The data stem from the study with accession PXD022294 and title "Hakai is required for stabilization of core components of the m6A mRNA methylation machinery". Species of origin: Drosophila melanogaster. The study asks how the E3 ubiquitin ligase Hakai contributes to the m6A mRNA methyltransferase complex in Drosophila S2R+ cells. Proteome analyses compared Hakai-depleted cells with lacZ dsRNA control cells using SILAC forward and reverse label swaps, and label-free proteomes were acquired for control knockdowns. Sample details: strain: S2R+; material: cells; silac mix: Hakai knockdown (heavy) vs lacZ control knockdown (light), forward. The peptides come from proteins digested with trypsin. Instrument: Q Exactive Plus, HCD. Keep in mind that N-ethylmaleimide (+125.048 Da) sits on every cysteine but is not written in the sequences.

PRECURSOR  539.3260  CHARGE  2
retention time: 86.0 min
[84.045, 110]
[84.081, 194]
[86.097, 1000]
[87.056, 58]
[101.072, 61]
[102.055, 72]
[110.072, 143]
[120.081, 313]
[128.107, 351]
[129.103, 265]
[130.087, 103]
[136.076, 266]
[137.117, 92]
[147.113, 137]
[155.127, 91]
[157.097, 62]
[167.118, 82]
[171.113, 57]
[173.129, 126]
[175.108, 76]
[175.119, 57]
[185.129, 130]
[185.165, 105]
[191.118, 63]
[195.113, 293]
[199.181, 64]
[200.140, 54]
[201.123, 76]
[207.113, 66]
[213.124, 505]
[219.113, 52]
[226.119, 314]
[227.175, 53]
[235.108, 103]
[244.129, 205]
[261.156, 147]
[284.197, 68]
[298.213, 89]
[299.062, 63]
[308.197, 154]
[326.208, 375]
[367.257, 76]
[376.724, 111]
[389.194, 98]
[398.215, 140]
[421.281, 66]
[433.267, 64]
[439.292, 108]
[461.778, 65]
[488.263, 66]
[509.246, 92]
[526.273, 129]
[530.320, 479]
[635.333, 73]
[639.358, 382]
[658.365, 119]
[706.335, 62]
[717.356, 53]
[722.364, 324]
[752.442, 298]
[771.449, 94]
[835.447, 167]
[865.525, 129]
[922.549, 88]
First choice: [+42.0106]-LGLLLQHNK (good, 85%) / other (speculative, 15%)
PTMs: acetylation on the N-terminus; Molecular formula: C49H84N14O13; Mass error: +3.0 ppm; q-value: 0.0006; Organism: Drosophila melanogaster; Neutral mass: 1076.637 Da; Order not fixed by the main ion series: none
Ion assignments: 84.045 = immonium Q-NH3, 84.081 = immonium K-NH3, 86.097 = immonium L/I, 87.056 = immonium N, 101.072 = immonium Q, 110.072 = immonium H, 128.107 = a1, 129.103 = y1-H2O, 130.087 = y1-NH3, 147.113 = y1, 171.113 = internal-GL, 185.129 = a2, 195.113 = b2-H2O, 199.181 = internal-LL-CO, 213.124 = b2, 227.175 = internal-LL, 244.129 = y2-NH3, 261.156 = y2, 284.197 = internal-GLL, 298.213 = a3, 308.197 = b3-H2O, 326.208 = b3, 376.724 = y6^2+, 398.215 = y3, 421.281 = b4-H2O, 433.267 = y7^2+, 439.292 = b4, 461.778 = y8^2+, 509.246 = y4-NH3, 526.273 = y4, 530.320 = prec-H2O^2+, 639.358 = y5, 752.442 = y6, 865.525 = y7, 922.549 = y8